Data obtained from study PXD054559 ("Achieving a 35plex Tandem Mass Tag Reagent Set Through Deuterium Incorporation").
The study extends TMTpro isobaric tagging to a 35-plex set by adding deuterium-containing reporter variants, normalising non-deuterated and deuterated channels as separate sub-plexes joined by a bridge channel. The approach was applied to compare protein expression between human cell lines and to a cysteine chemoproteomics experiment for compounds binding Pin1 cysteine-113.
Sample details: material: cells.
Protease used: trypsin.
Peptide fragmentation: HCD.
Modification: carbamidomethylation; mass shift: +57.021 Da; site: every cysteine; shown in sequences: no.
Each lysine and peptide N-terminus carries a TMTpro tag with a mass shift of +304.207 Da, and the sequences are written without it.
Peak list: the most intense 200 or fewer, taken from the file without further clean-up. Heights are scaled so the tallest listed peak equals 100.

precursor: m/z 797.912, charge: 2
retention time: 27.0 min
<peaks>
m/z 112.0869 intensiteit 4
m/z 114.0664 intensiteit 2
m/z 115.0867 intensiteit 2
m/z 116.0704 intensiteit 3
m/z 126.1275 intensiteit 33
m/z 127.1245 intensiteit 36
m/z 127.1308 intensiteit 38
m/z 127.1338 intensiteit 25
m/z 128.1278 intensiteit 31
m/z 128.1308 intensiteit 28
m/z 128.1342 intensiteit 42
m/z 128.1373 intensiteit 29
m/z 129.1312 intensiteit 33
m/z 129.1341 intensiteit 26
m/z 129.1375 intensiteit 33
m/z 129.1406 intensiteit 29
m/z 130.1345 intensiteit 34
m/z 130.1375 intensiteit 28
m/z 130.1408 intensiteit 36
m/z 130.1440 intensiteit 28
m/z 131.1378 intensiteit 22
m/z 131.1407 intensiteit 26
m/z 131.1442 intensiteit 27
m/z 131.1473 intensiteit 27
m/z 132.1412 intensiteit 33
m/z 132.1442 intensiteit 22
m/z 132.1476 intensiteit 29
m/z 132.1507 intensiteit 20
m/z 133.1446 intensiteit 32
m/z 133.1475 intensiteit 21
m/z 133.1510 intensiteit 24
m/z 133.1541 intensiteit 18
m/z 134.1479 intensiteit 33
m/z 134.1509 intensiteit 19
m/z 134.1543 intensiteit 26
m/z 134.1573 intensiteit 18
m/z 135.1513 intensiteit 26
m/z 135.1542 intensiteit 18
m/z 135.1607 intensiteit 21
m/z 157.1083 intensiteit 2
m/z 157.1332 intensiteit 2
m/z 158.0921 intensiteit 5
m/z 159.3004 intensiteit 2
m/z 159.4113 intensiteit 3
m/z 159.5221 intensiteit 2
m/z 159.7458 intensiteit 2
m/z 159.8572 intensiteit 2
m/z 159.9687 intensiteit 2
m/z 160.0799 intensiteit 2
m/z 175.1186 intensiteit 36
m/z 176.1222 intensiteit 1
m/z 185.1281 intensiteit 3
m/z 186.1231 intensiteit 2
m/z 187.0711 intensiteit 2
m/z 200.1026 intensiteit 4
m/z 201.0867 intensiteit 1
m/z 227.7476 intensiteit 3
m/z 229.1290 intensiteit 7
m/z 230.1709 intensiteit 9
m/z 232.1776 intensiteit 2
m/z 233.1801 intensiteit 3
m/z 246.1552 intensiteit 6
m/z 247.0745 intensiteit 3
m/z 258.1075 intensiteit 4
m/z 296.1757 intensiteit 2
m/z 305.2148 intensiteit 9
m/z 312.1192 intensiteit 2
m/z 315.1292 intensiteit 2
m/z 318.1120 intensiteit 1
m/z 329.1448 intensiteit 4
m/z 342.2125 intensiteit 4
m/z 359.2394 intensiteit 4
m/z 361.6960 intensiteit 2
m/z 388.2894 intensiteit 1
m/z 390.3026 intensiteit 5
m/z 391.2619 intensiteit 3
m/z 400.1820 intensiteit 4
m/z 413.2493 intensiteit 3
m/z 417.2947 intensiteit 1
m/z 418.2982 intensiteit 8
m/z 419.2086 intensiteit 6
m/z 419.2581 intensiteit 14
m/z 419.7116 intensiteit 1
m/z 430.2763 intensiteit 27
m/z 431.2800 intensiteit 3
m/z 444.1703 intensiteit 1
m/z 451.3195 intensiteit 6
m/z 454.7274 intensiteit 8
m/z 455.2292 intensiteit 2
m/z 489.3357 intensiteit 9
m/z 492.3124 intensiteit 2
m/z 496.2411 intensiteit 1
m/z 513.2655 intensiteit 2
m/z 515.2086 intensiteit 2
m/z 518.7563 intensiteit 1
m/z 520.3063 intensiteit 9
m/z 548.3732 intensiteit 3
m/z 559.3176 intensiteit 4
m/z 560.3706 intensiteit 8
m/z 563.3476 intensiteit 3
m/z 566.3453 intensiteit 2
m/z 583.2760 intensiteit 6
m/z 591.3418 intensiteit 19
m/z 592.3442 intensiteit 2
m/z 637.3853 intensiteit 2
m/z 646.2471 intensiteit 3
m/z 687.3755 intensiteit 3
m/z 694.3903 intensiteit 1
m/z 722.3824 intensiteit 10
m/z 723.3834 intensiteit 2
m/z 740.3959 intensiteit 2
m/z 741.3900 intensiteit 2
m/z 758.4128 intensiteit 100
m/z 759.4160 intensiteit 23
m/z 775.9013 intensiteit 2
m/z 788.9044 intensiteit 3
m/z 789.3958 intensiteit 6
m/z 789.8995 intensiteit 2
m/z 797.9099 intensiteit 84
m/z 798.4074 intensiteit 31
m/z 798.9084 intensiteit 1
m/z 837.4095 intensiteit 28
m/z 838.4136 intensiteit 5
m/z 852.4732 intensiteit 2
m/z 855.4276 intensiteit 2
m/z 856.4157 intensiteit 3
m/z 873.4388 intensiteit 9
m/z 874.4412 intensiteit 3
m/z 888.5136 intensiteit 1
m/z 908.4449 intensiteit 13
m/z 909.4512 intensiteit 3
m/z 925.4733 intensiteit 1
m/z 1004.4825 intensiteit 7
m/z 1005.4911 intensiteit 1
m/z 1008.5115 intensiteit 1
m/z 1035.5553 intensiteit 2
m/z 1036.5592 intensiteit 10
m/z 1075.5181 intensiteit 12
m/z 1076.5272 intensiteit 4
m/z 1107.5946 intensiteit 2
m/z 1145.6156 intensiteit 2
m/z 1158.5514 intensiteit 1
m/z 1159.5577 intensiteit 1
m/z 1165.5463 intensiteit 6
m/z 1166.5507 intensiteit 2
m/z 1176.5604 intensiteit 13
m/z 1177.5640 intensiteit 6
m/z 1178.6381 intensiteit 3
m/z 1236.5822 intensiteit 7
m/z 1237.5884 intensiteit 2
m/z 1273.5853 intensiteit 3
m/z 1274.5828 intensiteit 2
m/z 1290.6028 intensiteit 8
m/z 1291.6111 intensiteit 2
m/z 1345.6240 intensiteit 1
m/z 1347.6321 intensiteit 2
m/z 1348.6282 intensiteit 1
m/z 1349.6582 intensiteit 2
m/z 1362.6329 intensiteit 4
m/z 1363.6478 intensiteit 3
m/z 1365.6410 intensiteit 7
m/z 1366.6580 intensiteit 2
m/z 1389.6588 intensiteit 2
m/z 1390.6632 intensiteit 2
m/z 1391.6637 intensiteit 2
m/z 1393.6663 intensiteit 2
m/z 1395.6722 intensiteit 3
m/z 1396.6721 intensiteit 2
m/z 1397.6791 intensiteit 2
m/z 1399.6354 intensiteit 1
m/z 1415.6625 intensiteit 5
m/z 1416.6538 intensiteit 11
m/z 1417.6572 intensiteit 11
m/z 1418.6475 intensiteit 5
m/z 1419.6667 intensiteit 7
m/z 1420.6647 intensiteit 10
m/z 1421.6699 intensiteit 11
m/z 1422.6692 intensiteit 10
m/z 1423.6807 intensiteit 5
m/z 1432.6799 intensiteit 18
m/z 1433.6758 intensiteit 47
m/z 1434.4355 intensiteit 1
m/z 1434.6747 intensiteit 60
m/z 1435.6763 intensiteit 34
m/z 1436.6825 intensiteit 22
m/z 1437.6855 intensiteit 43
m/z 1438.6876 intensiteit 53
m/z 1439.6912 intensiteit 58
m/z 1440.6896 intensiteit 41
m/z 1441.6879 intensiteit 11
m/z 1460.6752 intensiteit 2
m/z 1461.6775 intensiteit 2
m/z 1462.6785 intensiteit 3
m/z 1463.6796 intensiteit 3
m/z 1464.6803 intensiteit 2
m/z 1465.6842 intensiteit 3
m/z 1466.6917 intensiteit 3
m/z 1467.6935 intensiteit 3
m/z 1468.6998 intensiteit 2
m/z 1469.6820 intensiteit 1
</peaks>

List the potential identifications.
  NTAMDAQEALAR, 0.99

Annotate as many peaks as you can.
- y1, 175.1186
- y2, 246.1552
- y3, 359.2394
- y4, 430.2763
- y5, 559.3176
- y6, 687.3755
- y7, 758.4128
- y8, 873.4388
- y9, 1004.4825
- y10, 1075.5181
- y11, 1176.5604
- b1, 419.2581
- b2, 520.3063
- b3, 591.3418
- b4, 722.3824
- b5, 837.4095
- b6, 908.4449
- b8, 1165.5463
- b9, 1236.5822
- b10, 1349.6582
- y1-H2O, 157.1083
- y1-NH3, 158.0921
- y2-NH3, 229.1290
- y3-NH3, 342.2125
- y4-NH3, 413.2493
- y7-H2O, 740.3959
- y7-NH3, 741.3900
- y8-H2O, 855.4276
- y8-NH3, 856.4157
- y11-H2O, 1158.5514
- a1, 391.2619
- a2, 492.3124
- a3, 563.3476
- a4, 694.3903
- p-H2O++, 788.9044
- p-NH3++, 789.3958
- p++, 797.9099
- int AL-CO, 157.1332
- int AL, 185.1281
- int DA, 187.0711
- int AQ, 200.1026
- int EA, 201.0867
- int MD, 247.0745
- int QE, 258.1075
- int DAQ, 315.1292
- int AMD, 318.1120
- int AQE, 329.1448
- int AQEA, 400.1820
- int DAQE, 444.1703
- imm(R-NH3), 112.0869
- whole tag, 305.2148
- tag reporter, 126.1275
- tag reporter, 127.1245
- tag reporter, 127.1308
- tag reporter, 127.1338
- tag reporter, 128.1278
- tag reporter, 128.1308
- tag reporter, 128.1342
- tag reporter, 128.1373
- tag reporter, 129.1312
- tag reporter, 129.1341
- tag reporter, 129.1375
- tag reporter, 129.1406
- tag reporter, 130.1345
- tag reporter, 130.1375
- tag reporter, 130.1408
- tag reporter, 130.1440
- tag reporter, 131.1378
- tag reporter, 131.1407
- tag reporter, 131.1442
- tag reporter, 131.1473
- tag reporter, 132.1412
- tag reporter, 132.1442
- tag reporter, 132.1476
- tag reporter, 132.1507
- tag reporter, 133.1446
- tag reporter, 133.1475
- tag reporter, 133.1510
- tag reporter, 133.1541
- tag reporter, 134.1479
- tag reporter, 134.1509
- tag reporter, 134.1543
- tag reporter, 134.1573
- tag reporter, 135.1513
- tag reporter, 135.1542
- tag reporter, 135.1607
- y1 isotope, 176.1222
- y4 isotope, 431.2800
- b3 isotope, 592.3442
- b4 isotope, 723.3834
- y7 isotope, 759.4160
- p-NH3++ isotope, 789.8995
- p++ isotope, 798.4074
- p++ 2nd isotope, 798.9084
- b5 isotope, 838.4136
- y8 isotope, 874.4412
- b6 isotope, 909.4512
- y9 isotope, 1005.4911
- y10 isotope, 1076.5272
- y11-H2O isotope, 1159.5577
- b8 isotope, 1166.5507
- y11 isotope, 1177.5640
- b9 isotope, 1237.5884